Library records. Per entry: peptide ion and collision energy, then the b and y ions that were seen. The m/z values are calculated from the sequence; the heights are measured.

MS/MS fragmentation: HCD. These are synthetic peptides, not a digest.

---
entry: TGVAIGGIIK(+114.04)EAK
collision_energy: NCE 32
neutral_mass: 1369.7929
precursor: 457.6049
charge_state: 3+
peak_list:
  147.113: 12  # y(1)
  159.076: 28  # b(2)
  218.150: 18  # y(2)
  258.145: 26  # b(3)
  329.182: 41  # b(4)
  347.193: 19  # y(3)
  351.711: 17  # y(5)(2+)
  408.253: 5  # y(6)(2+)
  436.764: 2  # y(7)(2+)
  442.266: 7  # b(5)
  465.274: 9  # y(8)(2+)
  521.816: 7  # y(9)(2+)
  556.309: 20  # b(7)
  589.330: 98  # y(4)
  669.393: 6  # b(8)
  702.414: 86  # y(5)
  815.499: 13  # y(6)
  872.520: 25  # y(7)
  929.541: 100  # y(8)
  1042.625: 9  # y(9)
  1113.663: 6  # y(10)

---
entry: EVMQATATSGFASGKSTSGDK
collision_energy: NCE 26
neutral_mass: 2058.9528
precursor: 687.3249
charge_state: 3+
peak_list:
  229.118: 23  # b(2)
  360.159: 5  # b(3)
  488.217: 5  # b(4)
  559.254: 5  # b(5)
  571.278: 5  # y(12)(2+)
  594.273: 5  # y(6)
  614.794: 11  # y(13)(2+)
  665.318: 27  # y(14)(2+)
  700.836: 36  # y(15)(2+)
  751.360: 77  # y(16)(2+)
  779.389: 7  # y(8)
  786.879: 100  # y(17)(2+)
  850.908: 41  # y(18)(2+)
  866.421: 7  # y(9)
  916.428: 48  # y(19)(2+)
  937.458: 7  # y(10)
  1141.548: 5  # y(12)
  1228.580: 2  # y(13)

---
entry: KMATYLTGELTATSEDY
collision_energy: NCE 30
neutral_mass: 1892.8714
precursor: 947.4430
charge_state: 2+
peak_list:
  182.081: 100  # y(1)
  297.108: 90  # y(2)
  426.151: 18  # y(3)
  432.228: 17  # b(4)
  595.291: 25  # b(5)
  605.313: 19  # b(11)(2+)
  614.230: 21  # y(5)
  691.355: 16  # b(13)(2+)
  708.375: 49  # b(6)
  809.423: 39  # b(7)
  995.487: 65  # b(9)
  1108.571: 50  # b(10)
  1209.618: 51  # b(11)
  1280.656: 33  # b(12)
  1381.703: 21  # b(13)